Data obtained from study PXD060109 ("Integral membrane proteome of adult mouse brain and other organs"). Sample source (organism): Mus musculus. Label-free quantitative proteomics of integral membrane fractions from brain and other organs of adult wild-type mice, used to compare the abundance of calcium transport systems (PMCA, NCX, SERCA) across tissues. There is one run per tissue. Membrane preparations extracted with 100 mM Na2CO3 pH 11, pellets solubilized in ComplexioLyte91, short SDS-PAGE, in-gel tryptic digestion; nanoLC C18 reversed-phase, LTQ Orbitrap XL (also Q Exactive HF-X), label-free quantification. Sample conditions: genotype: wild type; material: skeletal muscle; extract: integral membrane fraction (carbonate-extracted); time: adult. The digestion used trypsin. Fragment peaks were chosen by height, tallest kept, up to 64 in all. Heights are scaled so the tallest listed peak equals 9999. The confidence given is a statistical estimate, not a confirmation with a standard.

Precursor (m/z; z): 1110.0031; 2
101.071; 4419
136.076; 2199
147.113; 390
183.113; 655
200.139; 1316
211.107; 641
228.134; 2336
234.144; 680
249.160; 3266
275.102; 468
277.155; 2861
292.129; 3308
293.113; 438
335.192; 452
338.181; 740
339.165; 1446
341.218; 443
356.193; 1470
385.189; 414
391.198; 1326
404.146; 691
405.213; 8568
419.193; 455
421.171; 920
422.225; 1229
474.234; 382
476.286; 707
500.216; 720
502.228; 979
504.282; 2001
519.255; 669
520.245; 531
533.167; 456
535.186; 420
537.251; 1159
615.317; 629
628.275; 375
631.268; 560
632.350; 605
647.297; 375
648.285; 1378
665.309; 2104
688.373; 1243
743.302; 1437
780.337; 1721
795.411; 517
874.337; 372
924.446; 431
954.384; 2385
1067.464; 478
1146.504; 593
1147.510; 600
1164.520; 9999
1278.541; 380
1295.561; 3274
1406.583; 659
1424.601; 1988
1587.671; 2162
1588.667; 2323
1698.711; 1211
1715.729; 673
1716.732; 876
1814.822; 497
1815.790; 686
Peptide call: LYQVQYEMPLC[Propionamide]DQDSTSK (highly likely, 90%)
Mods: propionamide on C11
Molecular formula: C95H147N23O34S2
Calculated mass: 2217.9922 Da
Mass error: -0.3 ppm
Explained intensity: 87%
Bonds covered: 16 of 17
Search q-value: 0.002
Protein: Synaptophysin-like protein 2 (Sypl2, O89104)
Location: 86-103
Species: Mus musculus
Precursor neutral mass: 2217.992 Da
Annotation:
| m/z | ion |
|---|---|
| 147.113 | y1 |
| 234.144 | y2 |
| 335.192 | y3 |
| 422.225 | y4 |
| 537.251 | y5 |
| 665.309 | y6 |
| 780.337 | y7 |
| 954.384 | y8 |
| 1067.464 | y9 |
| 1164.520 | y10 |
| 1295.561 | y11 |
| 648.285 | y11 2+ |
| 1424.601 | y12 |
| 1587.671 | y13 |
| 1715.729 | y14 |
| 277.155 | b2 |
| 405.213 | b3 |
| 504.282 | b4 |
| 795.411 | b6 |
| 924.446 | b7 |
| 647.297 | y6-H2O |
| 1146.504 | y10-H2O |
| 1278.541 | y11-NH3 |
| 1406.583 | y12-H2O |
| 1698.711 | y14-NH3 |
| 615.317 | b5-NH3 |
| 249.160 | a2 |
| 476.286 | a4 |
| 200.139 | internal QV-CO |
| 228.134 | internal QV |
| 275.102 | internal YE-H2O |
| 292.129 | internal YQ |
| 293.113 | internal YE |
| 356.193 | internal QVQ |
| 385.189 | internal PLC[Propionamide] |
| 391.198 | internal YQV |
| 421.171 | internal QYE |
| 500.216 | internal PLC[Propionamide]D |
| 519.255 | internal YQVQ |
| 533.167 | internal C[Propionamide]DQD |
| 628.275 | internal PLC[Propionamide]DQ |
| 743.302 | internal PLC[Propionamide]DQD |
| 101.071 | imm(Q) |
| 136.076 | imm(Y) |
| 1147.510 | y10-H2O M+1 |
| 1588.667 | y13 M+1 |
| 1716.732 | y14 M+1 |